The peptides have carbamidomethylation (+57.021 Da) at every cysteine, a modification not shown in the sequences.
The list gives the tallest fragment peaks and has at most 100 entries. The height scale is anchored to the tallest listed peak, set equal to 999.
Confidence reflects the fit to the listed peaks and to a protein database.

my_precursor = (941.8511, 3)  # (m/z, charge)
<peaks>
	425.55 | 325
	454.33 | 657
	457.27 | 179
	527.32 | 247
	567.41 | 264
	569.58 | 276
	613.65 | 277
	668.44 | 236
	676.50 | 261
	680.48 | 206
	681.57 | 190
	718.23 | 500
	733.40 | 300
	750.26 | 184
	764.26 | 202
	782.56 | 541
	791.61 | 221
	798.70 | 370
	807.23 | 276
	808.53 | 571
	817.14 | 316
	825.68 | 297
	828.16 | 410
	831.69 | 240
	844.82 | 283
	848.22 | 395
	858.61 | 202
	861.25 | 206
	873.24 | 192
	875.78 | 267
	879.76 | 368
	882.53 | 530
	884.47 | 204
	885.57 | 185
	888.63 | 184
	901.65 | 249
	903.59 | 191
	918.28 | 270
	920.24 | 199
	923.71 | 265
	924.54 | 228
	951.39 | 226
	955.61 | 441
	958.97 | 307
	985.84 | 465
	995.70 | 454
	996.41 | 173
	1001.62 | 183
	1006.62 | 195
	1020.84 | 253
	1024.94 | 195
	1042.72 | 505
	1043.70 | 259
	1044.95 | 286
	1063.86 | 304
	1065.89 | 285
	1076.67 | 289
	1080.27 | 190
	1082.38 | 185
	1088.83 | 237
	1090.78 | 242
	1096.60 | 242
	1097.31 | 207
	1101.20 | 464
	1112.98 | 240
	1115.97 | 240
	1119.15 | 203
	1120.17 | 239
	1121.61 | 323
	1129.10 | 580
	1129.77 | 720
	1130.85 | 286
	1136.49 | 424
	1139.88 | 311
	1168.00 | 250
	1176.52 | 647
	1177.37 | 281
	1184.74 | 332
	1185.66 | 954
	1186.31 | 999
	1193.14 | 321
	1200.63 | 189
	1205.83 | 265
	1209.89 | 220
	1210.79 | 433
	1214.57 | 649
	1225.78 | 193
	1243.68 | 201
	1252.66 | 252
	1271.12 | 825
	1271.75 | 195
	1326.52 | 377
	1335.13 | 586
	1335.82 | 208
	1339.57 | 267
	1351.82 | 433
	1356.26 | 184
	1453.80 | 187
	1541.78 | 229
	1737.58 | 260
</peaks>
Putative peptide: VAQEVK(+8.01)PTDYLVTELSSFQLLGIEK(+8.01) (secure)
Elemental formula: C116[13C]12H207N25[15N]4O41 | Matched intensity: 33% | Cleavages seen: 14 of 24 | Species: Staphylococcus aureus
Ion assignments:
m/z 454.33: y4
m/z 527.32: b5
m/z 567.41: y5
m/z 676.50: b12^2
m/z 680.48: y6
m/z 791.61: b14^2
m/z 808.53: y7
m/z 848.22: b15^2
m/z 882.53: b16-H2O^2
m/z 955.61: y8
m/z 1042.72: y9
m/z 1043.70: y9 M+1
m/z 1120.17: b20-H2O^2
m/z 1121.61: b10-H2O
m/z 1129.10: b20^2
m/z 1129.77: y10
m/z 1130.85: y10 M+1
m/z 1185.66: b21^2
m/z 1214.57: b22^2
m/z 1225.78: y11-NH3
m/z 1252.66: b11
m/z 1271.12: b23^2
m/z 1335.13: b24^2
m/z 1351.82: b12

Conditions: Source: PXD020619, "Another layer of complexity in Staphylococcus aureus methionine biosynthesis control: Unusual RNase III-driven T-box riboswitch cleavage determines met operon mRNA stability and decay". The origin of the sample is Staphylococcus aureus subsp. aureus str. Newman. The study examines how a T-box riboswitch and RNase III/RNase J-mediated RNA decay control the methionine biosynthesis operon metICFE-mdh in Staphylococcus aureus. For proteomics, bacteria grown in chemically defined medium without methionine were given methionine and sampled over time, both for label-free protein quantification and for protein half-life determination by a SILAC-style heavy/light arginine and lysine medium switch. Cleavage enzyme: trypsin. Fragmentation was carried out by CID. Expect fragment mass errors of up to 0.5 m/z.